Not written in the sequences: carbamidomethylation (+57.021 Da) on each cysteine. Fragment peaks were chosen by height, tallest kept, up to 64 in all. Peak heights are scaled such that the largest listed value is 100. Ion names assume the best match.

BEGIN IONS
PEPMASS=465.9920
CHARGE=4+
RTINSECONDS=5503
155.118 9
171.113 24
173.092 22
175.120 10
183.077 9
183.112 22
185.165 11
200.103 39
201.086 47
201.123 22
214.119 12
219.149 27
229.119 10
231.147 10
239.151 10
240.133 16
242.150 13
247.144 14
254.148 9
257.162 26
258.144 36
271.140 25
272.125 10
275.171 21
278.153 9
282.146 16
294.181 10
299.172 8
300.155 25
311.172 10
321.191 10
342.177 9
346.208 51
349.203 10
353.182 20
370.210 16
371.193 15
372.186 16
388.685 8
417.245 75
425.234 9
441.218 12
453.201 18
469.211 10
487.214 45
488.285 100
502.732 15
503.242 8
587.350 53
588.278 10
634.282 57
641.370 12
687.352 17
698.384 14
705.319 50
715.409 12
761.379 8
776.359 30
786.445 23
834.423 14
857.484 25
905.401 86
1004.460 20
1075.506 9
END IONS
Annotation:
- 275.171: y2
- 346.208: y3
- 417.245: y4
- 488.285: y5
- 587.350: y6
- 294.181: y6²⁺
- 715.409: y7
- 786.445: y8
- 857.484: y9
- 257.162: b2
- 372.186: b3
- 487.214: b4
- 634.282: b5
- 705.319: b6
- 776.359: b7
- 388.685: b7²⁺
- 905.401: b8
- 453.201: b8²⁺
- 1004.460: b9
- 502.732: b9²⁺
- 1075.506: b10
- 258.144: y2-NH3
- 698.384: y7-NH3
- 239.151: b2-H2O
- 240.133: b2-NH3
- 171.113: internal VA
- 173.092: internal AE-CO
- 183.077: internal AE-H2O
- 200.103: internal AQ
- 201.086: internal AE
- 201.123: internal EV-CO
- 214.119: internal AAA
- 229.119: internal EV
- 242.150: internal VAA
- 271.140: internal AAQ
- 272.125: internal AAE
- 282.146: internal AEV-H2O
- 299.172: internal AQV
- 300.155: internal AEV
- 342.177: internal AAAQ
- 370.210: internal VAAQ
- 371.193: internal AAEV
Top hit: KQDDFAAEVAAQVAAAQK
ID confidence: very high
Modified residues: none
Error: +0.6 ppm
Intensity explained: 81%
From protein: Elongation factor Ts (tsf, Q1LNF7)
Organism: Cupriavidus metallidurans
Observed mass: 1859.939 Da
Residues the ladder does not order: K1-Q2, Q17-K18

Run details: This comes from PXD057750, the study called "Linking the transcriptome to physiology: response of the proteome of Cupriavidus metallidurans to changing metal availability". The sample is from Cupriavidus metallidurans CH34. The sample: medium: Tris-buffered mineral salt medium with sodium gluconate. The digesting enzyme was trypsin. Spectra were acquired by HCD fragmentation; the instrument was Orbitrap Exploris 480.